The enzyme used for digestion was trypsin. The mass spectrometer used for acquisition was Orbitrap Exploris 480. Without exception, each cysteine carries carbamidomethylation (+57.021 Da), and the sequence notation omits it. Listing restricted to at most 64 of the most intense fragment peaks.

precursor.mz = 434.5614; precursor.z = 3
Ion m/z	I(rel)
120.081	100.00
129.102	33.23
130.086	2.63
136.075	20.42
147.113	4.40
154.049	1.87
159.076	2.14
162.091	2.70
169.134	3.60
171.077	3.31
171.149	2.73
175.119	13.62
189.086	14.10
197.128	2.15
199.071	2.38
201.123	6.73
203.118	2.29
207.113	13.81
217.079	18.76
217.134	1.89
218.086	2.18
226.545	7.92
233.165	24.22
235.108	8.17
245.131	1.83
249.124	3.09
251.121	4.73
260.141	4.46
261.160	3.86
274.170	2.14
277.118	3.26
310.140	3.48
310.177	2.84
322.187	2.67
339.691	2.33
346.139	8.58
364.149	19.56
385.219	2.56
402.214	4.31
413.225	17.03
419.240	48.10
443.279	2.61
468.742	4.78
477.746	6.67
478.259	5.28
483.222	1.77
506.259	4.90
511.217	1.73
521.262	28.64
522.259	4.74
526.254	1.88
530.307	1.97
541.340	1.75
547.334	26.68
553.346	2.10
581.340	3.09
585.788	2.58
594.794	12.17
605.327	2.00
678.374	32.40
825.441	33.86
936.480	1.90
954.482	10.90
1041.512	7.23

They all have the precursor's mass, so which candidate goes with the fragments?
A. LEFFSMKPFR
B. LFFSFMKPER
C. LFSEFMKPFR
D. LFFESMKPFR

C, which is LFSEFMKPFR.

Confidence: firm
Labelled peaks: 120.081: imm. F | 175.119: y1 | 207.113: int FS-CO | 233.165: a2 | 235.108: int FS | 249.124: int EF-CO | 260.141: int MK | 261.160: b2 | 274.170: y4(2+) | 277.118: int EF | 322.187: y2 | 339.691: y5(2+) | 346.139: int FSE-H2O | 364.149: int FSE | 402.214: y3-NH3 | 413.225: y6(2+) | 419.240: y3 | 468.742: y7-H2O(2+) | 477.746: y7(2+) | 511.217: int FSEF | 521.262: y8(2+) | 530.307: y4-NH3 | 547.334: y4 | 585.788: y9-H2O(2+) | 594.794: y9(2+) | 678.374: y5 | 825.441: y6 | 936.480: y7-H2O | 954.482: y7 | 1041.512: y8